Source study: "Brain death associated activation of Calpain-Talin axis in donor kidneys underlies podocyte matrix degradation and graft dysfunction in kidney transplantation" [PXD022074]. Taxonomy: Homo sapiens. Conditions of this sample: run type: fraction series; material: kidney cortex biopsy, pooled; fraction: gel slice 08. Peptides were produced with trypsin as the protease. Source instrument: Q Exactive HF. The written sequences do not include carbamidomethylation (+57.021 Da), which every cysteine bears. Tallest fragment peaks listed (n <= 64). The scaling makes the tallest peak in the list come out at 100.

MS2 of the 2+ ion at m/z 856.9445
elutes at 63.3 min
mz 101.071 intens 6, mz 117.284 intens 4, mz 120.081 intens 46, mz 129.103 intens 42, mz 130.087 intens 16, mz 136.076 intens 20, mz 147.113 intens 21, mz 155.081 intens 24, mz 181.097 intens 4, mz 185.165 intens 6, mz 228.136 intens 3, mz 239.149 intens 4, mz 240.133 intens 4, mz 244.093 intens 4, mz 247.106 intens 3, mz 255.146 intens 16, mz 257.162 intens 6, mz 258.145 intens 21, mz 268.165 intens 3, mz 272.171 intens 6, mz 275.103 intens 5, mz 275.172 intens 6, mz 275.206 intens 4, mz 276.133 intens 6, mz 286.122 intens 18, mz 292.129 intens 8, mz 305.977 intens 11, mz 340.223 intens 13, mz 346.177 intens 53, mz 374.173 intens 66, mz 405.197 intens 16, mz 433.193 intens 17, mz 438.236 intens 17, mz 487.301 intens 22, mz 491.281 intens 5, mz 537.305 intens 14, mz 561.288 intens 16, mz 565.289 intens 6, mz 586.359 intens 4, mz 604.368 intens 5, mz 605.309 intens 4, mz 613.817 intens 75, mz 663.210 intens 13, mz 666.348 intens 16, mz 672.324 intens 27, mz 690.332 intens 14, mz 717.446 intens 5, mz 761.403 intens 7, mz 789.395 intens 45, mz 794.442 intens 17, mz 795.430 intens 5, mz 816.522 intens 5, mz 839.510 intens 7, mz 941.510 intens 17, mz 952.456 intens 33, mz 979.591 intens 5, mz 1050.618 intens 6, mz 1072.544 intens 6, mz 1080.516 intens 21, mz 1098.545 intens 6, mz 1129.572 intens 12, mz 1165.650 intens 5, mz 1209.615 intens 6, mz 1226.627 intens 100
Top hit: [Gln->pyro-Glu]-QYVIPGMFKEVYQK
Chance of being right: 90%
Intensity explained: 68%
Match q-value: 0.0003
Source protein: Cytoplasmic aconitate hydratase (ACO1, P21399)
Protein's organism: Homo sapiens
Measured neutral mass: 1711.874 Da
Residues whose order the peaks leave open: Q1-Y2
Labelled peaks: 101.071 = Imm-Q, 120.081 = Imm-F, 129.103 = y(1)-H2O, 130.087 = y(1)-NH3, 136.076 = Imm-Y, 147.113 = y(1), 155.081 = int. PG, 247.106 = a(2), 257.162 = y(2)-H2O, 258.145 = y(2)-NH3, 268.165 = int. IPG, 275.103 = b(2), 275.172 = y(2), 286.122 = int. PGM, 292.129 = int. YQ, 346.177 = a(3), 374.173 = b(3), 433.193 = int. PGMF, 438.236 = y(3), 537.305 = y(4), 561.288 = int. PGMFK, 565.289 = y(9)++, 605.309 = y(10)-NH3++, 613.817 = y(10)++, 666.348 = y(5), 690.332 = int. PGMFKE, 794.442 = y(6), 941.510 = y(7), 1072.544 = y(8), 1129.572 = y(9), 1226.627 = y(10)